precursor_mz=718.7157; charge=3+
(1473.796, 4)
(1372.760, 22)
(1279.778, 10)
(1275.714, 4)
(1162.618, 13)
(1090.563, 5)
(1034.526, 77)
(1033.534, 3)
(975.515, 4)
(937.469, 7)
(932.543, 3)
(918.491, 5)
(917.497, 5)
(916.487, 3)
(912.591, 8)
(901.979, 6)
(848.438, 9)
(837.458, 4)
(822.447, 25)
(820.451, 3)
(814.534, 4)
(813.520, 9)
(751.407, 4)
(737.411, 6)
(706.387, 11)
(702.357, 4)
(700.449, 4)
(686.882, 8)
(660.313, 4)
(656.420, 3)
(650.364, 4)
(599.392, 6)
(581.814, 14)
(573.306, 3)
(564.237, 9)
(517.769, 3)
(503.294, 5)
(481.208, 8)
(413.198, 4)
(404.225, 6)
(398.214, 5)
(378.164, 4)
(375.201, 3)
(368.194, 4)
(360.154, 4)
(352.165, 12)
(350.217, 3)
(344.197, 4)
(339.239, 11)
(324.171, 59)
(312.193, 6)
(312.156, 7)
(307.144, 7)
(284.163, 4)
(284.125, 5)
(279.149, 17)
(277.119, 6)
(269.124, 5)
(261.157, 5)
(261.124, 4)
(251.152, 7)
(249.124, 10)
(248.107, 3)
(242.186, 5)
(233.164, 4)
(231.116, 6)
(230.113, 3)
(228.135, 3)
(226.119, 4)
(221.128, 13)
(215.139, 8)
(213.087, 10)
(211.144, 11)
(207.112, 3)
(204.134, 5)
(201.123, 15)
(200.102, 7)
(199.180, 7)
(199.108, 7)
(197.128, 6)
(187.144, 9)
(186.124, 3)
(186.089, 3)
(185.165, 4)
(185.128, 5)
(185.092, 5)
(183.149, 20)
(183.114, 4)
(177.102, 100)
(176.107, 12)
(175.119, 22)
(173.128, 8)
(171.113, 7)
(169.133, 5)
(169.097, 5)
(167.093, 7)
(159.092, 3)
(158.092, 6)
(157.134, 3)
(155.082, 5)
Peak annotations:
158.092: y1-NH3+
171.113: internal TP-CO
173.128: internal TV-CO
175.119: y1+
177.102: a1+
183.114: internal TV-H2O
183.149: internal PI-CO
185.092: internal PD-CO
199.108: internal TP
201.123: internal TV
211.144: internal PI
213.087: internal PD
221.128: internal TF-CO
230.113: internal TQ
242.186: internal IK
249.124: internal TF
277.119: internal FE
284.125: internal PDA
312.193: internal TPI
324.171: a2+
339.239: internal PIK
352.165: b2+
360.154: internal FET-H2O
378.164: internal FET
404.225: y3+
481.208: b3+
503.294: y4+
517.769: y9++
564.237: b4-H2O+
573.306: y10-NH3++
581.814: y10++
650.364: y5+
686.882: y12++
702.357: b12++
737.411: y13++
751.407: y6+
822.447: y7+
837.458: y15++
901.979: y16++
937.469: y8+
975.515: y17++
1034.526: y9+
1162.618: y10+
1275.714: y11+
1372.760: y12+
1473.796: y13+
Best candidate: [+57.0215]-FFETVTPIKPDATFVTQR (favoured)
Neutral mass: 2153.125 Da

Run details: This sample is of Escherichia coli origin. The digestion used trypsin. Setup: Q Exactive, HCD.